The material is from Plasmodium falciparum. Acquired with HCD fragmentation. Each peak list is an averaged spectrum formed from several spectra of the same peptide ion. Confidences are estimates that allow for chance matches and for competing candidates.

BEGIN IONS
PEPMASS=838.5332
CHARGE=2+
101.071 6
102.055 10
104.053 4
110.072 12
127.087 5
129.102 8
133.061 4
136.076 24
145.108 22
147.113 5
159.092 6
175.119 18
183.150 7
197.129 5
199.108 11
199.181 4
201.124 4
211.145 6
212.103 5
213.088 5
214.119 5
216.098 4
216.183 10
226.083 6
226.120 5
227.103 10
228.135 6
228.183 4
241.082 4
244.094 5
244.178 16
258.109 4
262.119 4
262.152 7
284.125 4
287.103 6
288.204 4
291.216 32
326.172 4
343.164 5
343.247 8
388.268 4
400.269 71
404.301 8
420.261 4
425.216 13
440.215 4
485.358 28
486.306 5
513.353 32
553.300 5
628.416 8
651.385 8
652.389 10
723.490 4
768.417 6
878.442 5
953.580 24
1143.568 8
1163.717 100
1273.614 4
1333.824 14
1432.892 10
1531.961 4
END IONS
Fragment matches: 175.12 is y1+ +R, 288.20 is y2+ +I, 628.42 is y5+ +NII, 953.58 is y8+ +PVE, 1163.72 is y10+ +PL, 1333.82 is y12+ +GL, 1432.89 is y13+ +V, 244.18 is b1+ +[iTRAQ4plex]-V, 343.25 is b2+ +V, 400.27 is b3+ +G, 513.35 is b4+ +L, 723.49 is b6+ +PL, 216.18 is a1+, 485.36 is a4+, 183.15 is int LP-CO, 197.13 is int PV, 211.15 is int LP, 216.10 is int EN-CO, 226.08 is int EN-H2O, 228.14 is int NI, 244.09 is int EN, 326.17 is int PVE, 343.16 is int VEN, 440.22 is int PVEN, 553.30 is int PVENI, 102.06 is immonium E, 145.11 is intact tag
Peptide candidates:
#1 [iTRAQ4plex]-VVGLPLPVENIIIR | 99%
Modifications: an iTRAQ 4-plex tag on the N-terminus
Chemical formula: C76[13C]3H138N19[15N]O19
Order taken from the database: P5-L6, P7-E9, N10-I12